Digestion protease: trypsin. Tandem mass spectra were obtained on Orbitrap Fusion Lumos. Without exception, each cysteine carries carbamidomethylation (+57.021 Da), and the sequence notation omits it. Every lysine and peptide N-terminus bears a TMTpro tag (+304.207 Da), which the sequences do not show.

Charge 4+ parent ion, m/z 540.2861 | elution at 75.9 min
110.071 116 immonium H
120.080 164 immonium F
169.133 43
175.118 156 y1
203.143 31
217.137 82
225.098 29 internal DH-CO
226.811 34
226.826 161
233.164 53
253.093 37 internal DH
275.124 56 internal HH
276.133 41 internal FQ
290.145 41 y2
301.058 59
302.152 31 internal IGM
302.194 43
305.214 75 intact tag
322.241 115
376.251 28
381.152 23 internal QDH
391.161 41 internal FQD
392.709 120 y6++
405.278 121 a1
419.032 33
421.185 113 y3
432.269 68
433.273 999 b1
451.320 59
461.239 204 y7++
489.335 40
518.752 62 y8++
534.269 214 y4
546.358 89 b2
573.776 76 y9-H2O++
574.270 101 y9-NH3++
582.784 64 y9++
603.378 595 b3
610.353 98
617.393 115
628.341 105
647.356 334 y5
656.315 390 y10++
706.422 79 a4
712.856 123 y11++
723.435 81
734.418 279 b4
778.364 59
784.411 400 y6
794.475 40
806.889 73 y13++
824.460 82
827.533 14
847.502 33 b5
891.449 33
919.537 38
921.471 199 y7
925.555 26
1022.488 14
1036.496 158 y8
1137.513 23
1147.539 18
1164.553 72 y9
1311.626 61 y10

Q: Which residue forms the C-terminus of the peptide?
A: Arginine, written R.

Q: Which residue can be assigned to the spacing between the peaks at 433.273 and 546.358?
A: Subtraction gives 113.085, which matches the residue mass of leucine or isoleucine (L/I) (113.084).

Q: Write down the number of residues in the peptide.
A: The peptide is 15 residues long.

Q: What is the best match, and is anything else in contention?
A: QIGMIFQDHHLLMDR 99%
Likely co-fragmented peptide: FTGLAPVGPEGLR/3 at m/z 539.98, with b3 610.353, y6 628.341, b4 723.435, b5 794.475, y8 824.460